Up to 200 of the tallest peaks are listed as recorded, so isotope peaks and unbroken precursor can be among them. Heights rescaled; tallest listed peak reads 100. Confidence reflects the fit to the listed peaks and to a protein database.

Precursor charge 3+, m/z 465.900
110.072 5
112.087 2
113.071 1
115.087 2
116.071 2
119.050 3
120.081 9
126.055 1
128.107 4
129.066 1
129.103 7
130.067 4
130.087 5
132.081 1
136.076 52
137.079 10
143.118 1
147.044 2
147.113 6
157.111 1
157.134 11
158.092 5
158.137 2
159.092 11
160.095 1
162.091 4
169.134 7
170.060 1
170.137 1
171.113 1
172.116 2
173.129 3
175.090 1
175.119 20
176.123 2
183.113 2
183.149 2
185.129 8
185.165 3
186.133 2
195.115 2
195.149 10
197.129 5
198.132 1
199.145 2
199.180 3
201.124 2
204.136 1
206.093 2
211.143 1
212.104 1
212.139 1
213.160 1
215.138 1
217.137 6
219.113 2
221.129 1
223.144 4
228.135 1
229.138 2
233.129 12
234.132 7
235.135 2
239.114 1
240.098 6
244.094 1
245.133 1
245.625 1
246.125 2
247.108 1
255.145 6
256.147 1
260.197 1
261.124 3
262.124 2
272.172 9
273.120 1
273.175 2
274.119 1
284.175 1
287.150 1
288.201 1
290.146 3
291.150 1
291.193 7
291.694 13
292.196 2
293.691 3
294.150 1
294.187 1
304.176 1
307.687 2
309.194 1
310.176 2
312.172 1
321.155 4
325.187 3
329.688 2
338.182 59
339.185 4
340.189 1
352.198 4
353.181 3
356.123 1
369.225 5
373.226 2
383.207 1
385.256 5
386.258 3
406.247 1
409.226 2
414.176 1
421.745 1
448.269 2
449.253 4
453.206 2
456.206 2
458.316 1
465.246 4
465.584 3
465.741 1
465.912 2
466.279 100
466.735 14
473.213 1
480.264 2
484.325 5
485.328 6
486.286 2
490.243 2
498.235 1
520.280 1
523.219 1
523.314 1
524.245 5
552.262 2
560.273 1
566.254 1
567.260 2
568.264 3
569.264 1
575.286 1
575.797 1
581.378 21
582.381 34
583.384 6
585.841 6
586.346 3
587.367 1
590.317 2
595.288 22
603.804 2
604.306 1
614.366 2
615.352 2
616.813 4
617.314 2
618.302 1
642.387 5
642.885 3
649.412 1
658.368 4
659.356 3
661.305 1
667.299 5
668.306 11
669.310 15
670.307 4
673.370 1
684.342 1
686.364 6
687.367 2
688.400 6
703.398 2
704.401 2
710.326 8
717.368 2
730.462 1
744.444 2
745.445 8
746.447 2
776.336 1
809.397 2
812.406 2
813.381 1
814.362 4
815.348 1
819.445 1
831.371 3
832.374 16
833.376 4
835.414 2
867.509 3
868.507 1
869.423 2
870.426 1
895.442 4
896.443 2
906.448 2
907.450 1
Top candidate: (+26)-YGSRPVWADYR (confidence 75%)
Assigned peaks: R-NH3 immonium at 112.087; Y immonium at 136.076; Y immonium M+1 at 137.079; y1-NH3 at 158.092; W immonium at 159.092; W immonium M+1 at 160.095; a1 at 162.091; y1 at 175.119; y1 M+1 at 176.123; a2 at 219.113; b4 2+ at 245.625; b2 at 247.108; b5 2+ at 294.150; y2-NH3 at 321.155; y2 at 338.182; y2 M+1 at 339.185; y2 M+2 at 340.189; int(PVW) at 383.207; y3 at 453.206; b4-NH3 at 473.213; b4 at 490.243; y4 at 524.245; y9 2+ at 575.286; y10-NH3 2+ at 595.288; y10 2+ at 603.804; y10 2+ M+1 at 604.306; a6 at 658.368; b6 at 686.364; b6 M+1 at 687.367; y5 at 710.326; y6 at 809.397; y7 at 906.448; y7 M+1 at 907.450

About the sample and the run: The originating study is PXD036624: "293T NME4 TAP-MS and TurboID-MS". Sample source (organism): Homo sapiens. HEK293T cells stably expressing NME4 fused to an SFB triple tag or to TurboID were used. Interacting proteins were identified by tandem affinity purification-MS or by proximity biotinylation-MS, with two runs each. Experimental condition: strain: HEK293T; material: cells; treatment: bait: NME4. Digestion enzyme: trypsin. MS instrument: Q Exactive HF | fragmentation: HCD.